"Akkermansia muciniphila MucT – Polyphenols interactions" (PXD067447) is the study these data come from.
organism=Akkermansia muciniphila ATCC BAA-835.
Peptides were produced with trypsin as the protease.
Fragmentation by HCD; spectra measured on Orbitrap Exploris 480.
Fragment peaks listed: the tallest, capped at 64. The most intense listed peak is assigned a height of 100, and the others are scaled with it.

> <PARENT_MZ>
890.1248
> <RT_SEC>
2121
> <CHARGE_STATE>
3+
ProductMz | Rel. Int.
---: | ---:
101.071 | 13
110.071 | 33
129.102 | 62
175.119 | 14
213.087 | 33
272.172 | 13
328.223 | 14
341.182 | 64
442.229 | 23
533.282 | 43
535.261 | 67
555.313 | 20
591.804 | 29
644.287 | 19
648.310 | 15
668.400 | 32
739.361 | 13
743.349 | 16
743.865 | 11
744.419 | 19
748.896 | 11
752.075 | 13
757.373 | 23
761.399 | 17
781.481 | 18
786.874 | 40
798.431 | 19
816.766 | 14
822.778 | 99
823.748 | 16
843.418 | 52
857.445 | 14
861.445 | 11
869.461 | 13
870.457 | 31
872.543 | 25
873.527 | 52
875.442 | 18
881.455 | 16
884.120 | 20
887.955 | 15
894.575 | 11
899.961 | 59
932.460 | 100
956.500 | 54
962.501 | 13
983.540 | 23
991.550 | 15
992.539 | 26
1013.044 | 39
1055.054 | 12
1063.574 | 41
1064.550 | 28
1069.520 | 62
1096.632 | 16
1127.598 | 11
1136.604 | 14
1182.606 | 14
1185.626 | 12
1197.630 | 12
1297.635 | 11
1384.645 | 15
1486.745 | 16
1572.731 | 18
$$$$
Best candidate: SDPDKTLIIISTSDIHGNLDNFPR
Match probability: 99%
Elemental formula: C116H186N32O40
Calculated monoisotopic mass: 2667.3504 Da
Mass error: +0.8 ppm
Share of listed intensity explained: 67%
Backbone bonds with an ion: 19 of 23
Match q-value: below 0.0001
From protein: Metallophosphoesterase (Amuc_0922, B2UQL9)
Position in protein: 25-48
Order taken from the database: S1-D4, N21-F22
Explained peaks: 175.119 -> y1; 272.172 -> y2; 533.282 -> y4; 648.310 -> y5; 761.399 -> y6; 875.442 -> y7; 932.460 -> y8; 1069.520 -> y9; 535.261 -> y9^2+; 1182.606 -> y10; 591.804 -> y10^2+; 1297.635 -> y11; 1384.645 -> y12; 743.349 -> y13^2+; 1572.731 -> y14; 786.874 -> y14^2+; 843.418 -> y15^2+; 899.961 -> y16^2+; 956.500 -> y17^2+; 1013.044 -> y18^2+; 1063.574 -> y19^2+; 1127.598 -> y20^2+; 644.287 -> b6; 757.373 -> b7; 870.457 -> b8; 983.540 -> b9; 1096.632 -> b10; 1486.745 -> b14; 1055.054 -> y19-17^2+; 739.361 -> b7-18; 884.120 -> precursor-18^3+; 213.087 -> internal DP; 328.223 -> internal TLI; 341.182 -> internal PDK; 442.229 -> internal PDKT; 555.313 -> internal PDKTL; 668.400 -> internal PDKTLI; 110.071 -> immonium H